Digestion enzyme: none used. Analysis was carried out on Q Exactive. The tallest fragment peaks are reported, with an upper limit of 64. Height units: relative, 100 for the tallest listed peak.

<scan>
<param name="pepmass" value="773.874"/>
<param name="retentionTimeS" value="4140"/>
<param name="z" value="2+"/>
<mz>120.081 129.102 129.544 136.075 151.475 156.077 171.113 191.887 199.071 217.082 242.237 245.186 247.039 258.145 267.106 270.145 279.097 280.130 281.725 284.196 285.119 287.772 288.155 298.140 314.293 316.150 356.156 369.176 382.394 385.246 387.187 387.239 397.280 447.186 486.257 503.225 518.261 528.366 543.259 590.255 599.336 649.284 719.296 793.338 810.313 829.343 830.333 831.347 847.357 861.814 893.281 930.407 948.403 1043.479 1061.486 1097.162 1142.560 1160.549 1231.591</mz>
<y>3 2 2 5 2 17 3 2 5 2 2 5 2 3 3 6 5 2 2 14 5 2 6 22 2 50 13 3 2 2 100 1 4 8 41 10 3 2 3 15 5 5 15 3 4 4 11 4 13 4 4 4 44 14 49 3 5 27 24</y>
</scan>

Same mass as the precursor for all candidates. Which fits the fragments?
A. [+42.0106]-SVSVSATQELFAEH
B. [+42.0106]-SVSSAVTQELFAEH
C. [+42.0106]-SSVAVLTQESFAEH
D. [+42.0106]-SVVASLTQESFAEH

[+42.0106]-SSVAVLTQESFAEH (C).

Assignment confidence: 0.99
Interpreted peaks: y1 (156.077), y2 (285.119), y3 (356.156), y4 (503.225), y5 (590.255), y6 (719.296), y7 (847.357), y8 (948.403), y9 (1061.486), y10 (1160.549), y11 (1231.591), b2 (217.082), b3 (316.150), b4 (387.187), b5 (486.257), b6 (599.336), y2-H2O (267.106), y7-H2O (829.343), y7-NH3 (830.333), y9-H2O (1043.479), b2-H2O (199.071), b3-H2O (298.140), b4-H2O (369.176), a3 (288.155), internal VA (171.113), internal SVA (258.145), internal AVL (284.196), internal AVLT (385.246), immonium F (120.081)